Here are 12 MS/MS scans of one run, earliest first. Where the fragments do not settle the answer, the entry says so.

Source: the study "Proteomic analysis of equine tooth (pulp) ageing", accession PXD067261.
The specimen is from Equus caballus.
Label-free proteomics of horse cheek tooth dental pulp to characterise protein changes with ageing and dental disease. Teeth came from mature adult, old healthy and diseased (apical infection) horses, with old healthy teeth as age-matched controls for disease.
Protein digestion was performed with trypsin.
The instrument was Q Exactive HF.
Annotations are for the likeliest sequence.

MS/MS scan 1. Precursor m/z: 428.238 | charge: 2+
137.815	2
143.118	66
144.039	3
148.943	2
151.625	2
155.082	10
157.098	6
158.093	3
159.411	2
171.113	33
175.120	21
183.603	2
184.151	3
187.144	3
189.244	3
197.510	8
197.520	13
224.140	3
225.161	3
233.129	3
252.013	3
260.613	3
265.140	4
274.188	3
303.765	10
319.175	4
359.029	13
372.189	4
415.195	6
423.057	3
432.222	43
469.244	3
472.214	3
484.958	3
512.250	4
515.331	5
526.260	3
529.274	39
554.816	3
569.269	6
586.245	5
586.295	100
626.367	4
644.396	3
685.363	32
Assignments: 175.120 [y1 +R] | 319.175 [y3 +GS] | 432.222 [y4 +P[+15.9949]] | 529.274 [y5 +P] | 265.140 [y5^2] | 586.295 [y6 +G] | 685.363 [y7 +V] | 171.113 [b2 +GL] | 158.093 [y1-NH3] | 415.195 [y4-NH3] | 512.250 [y5-NH3] | 569.269 [y6-NH3] | 143.118 [a2] | 155.082 [internal-GP] | 157.098 [internal-VG]
Peptide candidates:
1. GLVGPP[+15.9949]GSR 75%

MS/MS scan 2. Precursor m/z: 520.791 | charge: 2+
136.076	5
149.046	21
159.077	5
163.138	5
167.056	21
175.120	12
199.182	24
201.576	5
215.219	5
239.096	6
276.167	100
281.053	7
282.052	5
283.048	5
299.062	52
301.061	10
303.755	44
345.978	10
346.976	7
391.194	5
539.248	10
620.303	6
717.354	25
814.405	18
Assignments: 175.120 [y1 +R] | 276.167 [y2 +T] | 391.194 [y3 +N[+0.9840]] | 620.303 [y5 +TQ] | 717.354 [y6 +P] | 814.405 [y7 +P] | 199.182 [a2] | 539.248 [internal-PPTQN[+0.9840]]
Peptide candidates:
1. LLPPTQN[+0.9840]TR 99%

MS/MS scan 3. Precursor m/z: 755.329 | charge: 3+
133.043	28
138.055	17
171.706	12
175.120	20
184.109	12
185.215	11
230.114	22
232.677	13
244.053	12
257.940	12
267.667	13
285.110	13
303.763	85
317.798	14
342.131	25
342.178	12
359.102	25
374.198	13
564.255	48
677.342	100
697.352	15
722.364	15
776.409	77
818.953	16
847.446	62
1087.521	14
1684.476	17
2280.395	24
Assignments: 175.120 [y1 +R] | 564.255 [y4 +TC[+57.0215]Q] | 677.342 [y5 +L] | 776.409 [y6 +V] | 847.446 [y7 +A] | 359.102 [b3-H2O] | 342.131 [internal-PED] | 133.043 [immonium C(cam)]
Peptide candidates:
1. ESC[+57.0215]NPEDPASSNQAVLTC[+57.0215]QR at M+1 45%
2. ESC[+57.0215]NPEDPASSN[+0.9840]QAVLTC[+57.0215]QR 20%
3. ESC[+57.0215]N[+0.9840]PEDPASSNQAVLTC[+57.0215]QR 20%
Either deamidation, or the instrument picked a heavier isotope.

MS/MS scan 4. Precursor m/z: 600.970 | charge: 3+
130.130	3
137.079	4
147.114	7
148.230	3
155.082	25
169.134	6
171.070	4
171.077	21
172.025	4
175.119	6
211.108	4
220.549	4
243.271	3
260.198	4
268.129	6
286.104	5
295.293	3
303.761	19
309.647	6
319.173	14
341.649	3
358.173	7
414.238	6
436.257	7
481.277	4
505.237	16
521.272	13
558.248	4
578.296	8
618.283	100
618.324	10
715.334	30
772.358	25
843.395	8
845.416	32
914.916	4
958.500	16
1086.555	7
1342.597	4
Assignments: 175.119 [y1 +R] | 319.173 [y3 +SG] | 505.237 [y5 +GE] | 618.283 [y6 +P[+15.9949]] | 309.647 [y6^2] | 715.334 [y7 +P] | 358.173 [y7^2] | 772.358 [y8 +G] | 843.395 [y9 +A] | 155.082 [b2 +GP] | 268.129 [b3 +P[+15.9949]] | 521.272 [b6 +GPV] | 578.296 [b7 +G] | 845.416 [b10 +PP[+15.9949]G] | 958.500 [b11 +L] | 1086.555 [b13 +AG] | 171.077 [internal-P[+15.9949]G] | 211.108 [internal-PP[+15.9949]]
Peptide candidates:
1. GPP[+15.9949]GPVGPP[+15.9949]GLAGPP[+15.9949]GESGR 65%

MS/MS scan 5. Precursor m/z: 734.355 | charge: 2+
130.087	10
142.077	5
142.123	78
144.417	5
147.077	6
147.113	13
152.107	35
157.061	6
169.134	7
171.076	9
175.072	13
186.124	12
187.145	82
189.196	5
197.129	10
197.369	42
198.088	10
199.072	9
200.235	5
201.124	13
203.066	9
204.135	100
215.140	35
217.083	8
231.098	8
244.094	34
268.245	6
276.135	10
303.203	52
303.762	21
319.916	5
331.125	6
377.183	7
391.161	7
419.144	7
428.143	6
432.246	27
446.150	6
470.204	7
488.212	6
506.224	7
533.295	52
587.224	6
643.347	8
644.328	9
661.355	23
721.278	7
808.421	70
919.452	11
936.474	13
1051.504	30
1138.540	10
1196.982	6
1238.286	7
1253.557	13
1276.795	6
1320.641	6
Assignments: 147.113 [y1 +K] | 204.135 [y2 +G] | 303.203 [y3 +V] | 432.246 [y4 +E] | 533.295 [y5 +T] | 661.355 [y6 +Q] | 808.421 [y7 +F] | 936.474 [y8 +Q] | 1051.504 [y9 +N[+0.9840]] | 1138.540 [y10 +S] | 1253.557 [y11 +D] | 215.140 [b2 +LT] | 130.087 [y1-NH3] | 186.124 [y2-H2O] | 643.347 [y6-H2O] | 644.328 [y6-NH3] | 919.452 [y8-NH3] | 197.129 [b2-H2O] | 187.145 [a2] | 175.072 [internal-DS-CO] | 199.072 [internal-TD-H2O] | 203.066 [internal-DS] | 217.083 [internal-TD] | 231.098 [internal-TE] | 244.094 [internal-N[+0.9840]Q] | 276.135 [internal-QF] | 331.125 [internal-SN[+0.9840]Q] | 377.183 [internal-FQT] | 391.161 [internal-N[+0.9840]QF] | 419.144 [internal-TDSN[+0.9840]] | 446.150 [internal-DSN[+0.9840]Q] | 506.224 [internal-FQTE]
Peptide candidates:
1. LTDSN[+0.9840]QFQTEVGK 98%

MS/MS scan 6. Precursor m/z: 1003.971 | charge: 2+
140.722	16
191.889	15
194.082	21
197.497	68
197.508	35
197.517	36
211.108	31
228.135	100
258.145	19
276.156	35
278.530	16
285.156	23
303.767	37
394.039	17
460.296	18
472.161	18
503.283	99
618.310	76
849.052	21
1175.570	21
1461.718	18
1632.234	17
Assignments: 276.156 [y2 +EK] | 503.283 [y4 +NI] | 618.310 [y5 +N[+0.9840]] | 1175.570 [y10] | 228.135 [b2 +VQ] | 285.156 [b3 +G] | 258.145 [y2-H2O] | 211.108 [b2-NH3]
Peptide candidates:
1. VQGC[+57.0215]TSQAGC[+57.0215]NLLN[+0.9840]NIEK 85%

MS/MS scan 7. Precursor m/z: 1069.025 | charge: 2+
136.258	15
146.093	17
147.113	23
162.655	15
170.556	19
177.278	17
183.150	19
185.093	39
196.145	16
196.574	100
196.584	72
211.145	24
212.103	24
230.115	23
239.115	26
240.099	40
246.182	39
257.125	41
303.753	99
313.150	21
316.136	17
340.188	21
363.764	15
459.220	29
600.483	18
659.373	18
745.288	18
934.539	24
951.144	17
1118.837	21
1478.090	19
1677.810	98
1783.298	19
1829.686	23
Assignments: 147.113 [y1 +K] | 246.182 [y2 +V] | 659.373 [y6] | 934.539 [y8 +FK] | 1677.810 [y14] | 459.220 [b4] | 185.093 [b2-H2O] | 313.150 [b3-H2O] | 340.188 [internal-PLE]
Peptide candidates:
1. TTQQPLEEC[+57.0215]DFKENGLVK at M+1 90%

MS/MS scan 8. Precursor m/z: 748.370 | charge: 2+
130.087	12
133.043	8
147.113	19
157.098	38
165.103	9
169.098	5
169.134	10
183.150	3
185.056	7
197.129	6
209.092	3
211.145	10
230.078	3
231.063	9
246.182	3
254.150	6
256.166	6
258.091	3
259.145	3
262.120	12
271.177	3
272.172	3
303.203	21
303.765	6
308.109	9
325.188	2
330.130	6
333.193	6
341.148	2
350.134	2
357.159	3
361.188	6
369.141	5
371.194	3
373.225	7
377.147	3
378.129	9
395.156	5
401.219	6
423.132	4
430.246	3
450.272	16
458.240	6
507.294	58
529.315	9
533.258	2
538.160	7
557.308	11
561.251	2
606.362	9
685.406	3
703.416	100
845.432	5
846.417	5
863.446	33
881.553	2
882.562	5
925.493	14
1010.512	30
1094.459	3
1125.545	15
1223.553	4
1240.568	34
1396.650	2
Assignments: 147.113 [y1 +K] | 246.182 [y2 +V] | 303.203 [y3 +G] | 450.272 [y4 +F] | 507.294 [y5 +G] | 606.362 [y6 +V] | 703.416 [y7 +P] | 863.446 [y8 +C[+57.0215]] | 1010.512 [y9 +F] | 1125.545 [y10 +D] | 1240.568 [y11 +N[+0.9840]] | 1396.650 [y13 +GV] | 157.098 [b2 +VG] | 256.166 [b3 +V] | 371.194 [b4 +N[+0.9840]] | 130.087 [y1-NH3] | 846.417 [y8-NH3] | 1223.553 [y11-NH3] | 169.134 [internal-PV-CO] | 197.129 [internal-PV] | 231.063 [internal-N[+0.9840]D] | 254.150 [internal-PVG] | 258.091 [internal-C[+57.0215]P] | 262.120 [internal-GFG] | 308.109 [internal-FC[+57.0215]] | 330.130 [internal-VN[+0.9840]D] | 357.159 [internal-C[+57.0215]PV] | 361.188 [internal-VGFG] | 378.129 [internal-N[+0.9840]DF] | 401.219 [internal-PVGF] | 423.132 [internal-DFC[+57.0215]] | 458.240 [internal-PVGFG] | 538.160 [internal-N[+0.9840]DFC[+57.0215]] | 557.308 [internal-PVGFGV] | 133.043 [immonium C(cam)]
Peptide candidates:
1. VGVN[+0.9840]DFC[+57.0215]PVGFGVK 99%

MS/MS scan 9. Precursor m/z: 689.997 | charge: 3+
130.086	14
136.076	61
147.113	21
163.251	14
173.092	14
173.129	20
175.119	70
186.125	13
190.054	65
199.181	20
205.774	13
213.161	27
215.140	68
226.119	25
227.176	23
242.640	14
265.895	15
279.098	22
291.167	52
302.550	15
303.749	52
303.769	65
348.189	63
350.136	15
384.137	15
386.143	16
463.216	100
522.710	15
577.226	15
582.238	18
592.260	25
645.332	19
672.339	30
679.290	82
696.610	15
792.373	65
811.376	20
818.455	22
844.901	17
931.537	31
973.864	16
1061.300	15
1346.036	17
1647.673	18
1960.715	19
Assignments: 147.113 [y1 +K] | 291.167 [y3 +SG] | 348.189 [y4 +G] | 463.216 [y5 +D] | 592.260 [y6 +E] | 679.290 [y7 +S] | 792.373 [y8 +L] | 130.086 [y1-NH3] | 186.125 [y2-H2O] | 215.140 [a2]
Peptide candidates:
1. ELSPQC[+57.0215]NVSFLLSEDGSGK at M+1 90%

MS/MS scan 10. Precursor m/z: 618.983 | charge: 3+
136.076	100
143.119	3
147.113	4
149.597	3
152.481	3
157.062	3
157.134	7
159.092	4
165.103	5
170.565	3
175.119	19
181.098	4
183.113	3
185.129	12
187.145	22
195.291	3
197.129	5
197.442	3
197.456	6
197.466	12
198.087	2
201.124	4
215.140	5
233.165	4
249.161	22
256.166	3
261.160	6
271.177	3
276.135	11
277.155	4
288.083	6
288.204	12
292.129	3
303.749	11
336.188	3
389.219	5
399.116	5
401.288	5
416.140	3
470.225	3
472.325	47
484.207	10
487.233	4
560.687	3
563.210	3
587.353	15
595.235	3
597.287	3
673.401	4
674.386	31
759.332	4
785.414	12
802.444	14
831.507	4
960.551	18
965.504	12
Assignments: 175.119 [y1 +R] | 288.204 [y2 +L] | 401.288 [y3 +I] | 472.325 [y4 +A] | 587.353 [y5 +N[+0.9840]] | 674.386 [y6 +S] | 802.444 [y7 +Q] | 965.504 [y8 +Y] | 276.135 [b2 +FQ] | 563.210 [b5 +DGD] | 271.177 [y2-NH3] | 785.414 [y7-NH3] | 759.332 [b7-H2O] | 157.134 [internal-AI-CO] | 185.129 [internal-AI] | 187.145 [internal-LT-CO] | 197.129 [internal-LT-H2O] | 215.140 [internal-LT] | 249.161 [internal-LY-CO] | 277.155 [internal-LY] | 288.083 [internal-DGD] | 292.129 [internal-YQ] | 416.140 [internal-QDGD] | 136.076 [immonium Y]
Peptide candidates:
1. FQDGDLTLYQSN[+0.9840]AILR 99%

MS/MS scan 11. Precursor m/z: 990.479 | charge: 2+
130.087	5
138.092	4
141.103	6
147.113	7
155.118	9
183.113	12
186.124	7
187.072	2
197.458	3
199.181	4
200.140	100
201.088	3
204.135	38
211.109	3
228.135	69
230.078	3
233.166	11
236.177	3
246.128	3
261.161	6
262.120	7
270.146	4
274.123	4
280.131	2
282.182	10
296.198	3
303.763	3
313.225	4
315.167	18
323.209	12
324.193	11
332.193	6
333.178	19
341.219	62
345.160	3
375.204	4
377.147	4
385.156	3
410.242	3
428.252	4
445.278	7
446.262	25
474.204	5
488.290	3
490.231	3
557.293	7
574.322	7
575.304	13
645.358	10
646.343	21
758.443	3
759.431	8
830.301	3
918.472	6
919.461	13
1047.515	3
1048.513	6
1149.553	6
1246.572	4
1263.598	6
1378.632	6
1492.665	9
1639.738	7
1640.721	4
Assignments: 147.113 [y1 +K] | 204.135 [y2 +G] | 333.178 [y3 +Q[+0.9840]] | 446.262 [y4 +L] | 575.304 [y5 +E] | 646.343 [y6 +A] | 759.431 [y7 +L] | 919.461 [y8 +C[+57.0215]] | 1149.553 [y10 +TE] | 1263.598 [y11 +N] | 1378.632 [y12 +D] | 1492.665 [y13 +N] | 1639.738 [y14 +F] | 228.135 [b2 +NL] | 341.219 [b3 +L] | 488.290 [b4 +F] | 130.087 [y1-NH3] | 186.124 [y2-H2O] | 315.167 [y3-H2O] | 428.252 [y4-H2O] | 557.293 [y5-H2O] | 1246.572 [y11-NH3] | 211.109 [b2-NH3] | 323.209 [b3-H2O] | 324.193 [b3-NH3] | 200.140 [a2] | 313.225 [a3] | 187.072 [internal-Q[+0.9840]G] | 201.088 [internal-AE] | 230.078 [internal-ND] | 233.166 [internal-LF-CO] | 246.128 [internal-C[+57.0215]L-CO] | 261.161 [internal-LF] | 262.120 [internal-FN] | 274.123 [internal-C[+57.0215]L] | 345.160 [internal-C[+57.0215]LA] | 375.204 [internal-LFN] | 377.147 [internal-FND] | 474.204 [internal-EC[+57.0215]LA] | 490.231 [internal-LFND]
Peptide candidates:
1. NLLFNDNTEC[+57.0215]LAELQ[+0.9840]GK 98%

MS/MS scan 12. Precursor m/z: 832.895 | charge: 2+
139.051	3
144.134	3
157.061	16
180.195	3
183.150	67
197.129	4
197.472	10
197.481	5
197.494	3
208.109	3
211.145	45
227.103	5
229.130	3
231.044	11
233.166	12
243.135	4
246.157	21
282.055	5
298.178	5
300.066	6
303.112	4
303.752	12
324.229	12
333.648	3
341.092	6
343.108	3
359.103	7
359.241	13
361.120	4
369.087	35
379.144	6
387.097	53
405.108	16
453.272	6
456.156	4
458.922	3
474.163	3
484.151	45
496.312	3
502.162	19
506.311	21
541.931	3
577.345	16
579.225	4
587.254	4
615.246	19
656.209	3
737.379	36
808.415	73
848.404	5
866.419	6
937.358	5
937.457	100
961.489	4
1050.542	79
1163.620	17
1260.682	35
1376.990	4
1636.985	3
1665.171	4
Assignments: 246.157 [y2 +RA] | 359.241 [y3 +L] | 506.311 [y4 +F] | 577.345 [y5 +A] | 737.379 [y6 +C[+57.0215]] | 808.415 [y7 +A] | 937.457 [y8 +E] | 1050.542 [y9 +L] | 1163.620 [y10 +L] | 1260.682 [y11 +P] | 231.044 [b2 +C[+39.9949]S] | 405.108 [b4 +SS] | 502.162 [b5 +P] | 615.246 [b6 +L] | 229.130 [y2-NH3] | 300.066 [b3-H2O] | 387.097 [b4-H2O] | 484.151 [b5-H2O] | 587.254 [a6] | 183.150 [internal-PL-CO] | 211.145 [internal-PL] | 243.135 [internal-LE] | 298.178 [internal-SPL] | 303.112 [internal-AC[+57.0215]A] | 324.229 [internal-PLL] | 343.108 [internal-EAC[+57.0215]-H2O] | 361.120 [internal-EAC[+57.0215]] | 379.144 [internal-C[+57.0215]AF] | 453.272 [internal-PLLE]
Peptide candidates:
1. C[+39.9949]SSSPLLEAC[+57.0215]AFLRA 75%